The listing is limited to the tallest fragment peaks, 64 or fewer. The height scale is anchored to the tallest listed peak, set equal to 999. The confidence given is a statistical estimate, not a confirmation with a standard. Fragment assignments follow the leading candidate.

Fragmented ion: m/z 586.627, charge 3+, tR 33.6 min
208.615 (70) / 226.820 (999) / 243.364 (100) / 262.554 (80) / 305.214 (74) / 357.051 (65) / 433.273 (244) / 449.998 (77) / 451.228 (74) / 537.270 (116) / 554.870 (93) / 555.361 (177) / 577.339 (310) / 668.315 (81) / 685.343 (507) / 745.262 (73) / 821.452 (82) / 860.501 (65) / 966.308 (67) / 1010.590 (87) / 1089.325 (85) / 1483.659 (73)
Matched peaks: y(5) = 685.343; b(1) = 433.273; b(6)^2 = 537.270; b(4) = 821.452; y(5)-17 = 668.315; intact tag = 305.214; y(3) = 451.228
Proposed peptide: [TMTpro]-QPYQHDPHFER
Match confidence: highly likely
Calculated monoisotopic mass: 1756.8606 Da
Measured neutral mass: 1756.859 Da
Residues whose order the peaks leave open: P2-Q4, H5-D6, P7-H8, F9-R11

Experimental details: Cleavage enzyme: trypsin. For these measurements the instrument was Orbitrap Fusion Lumos.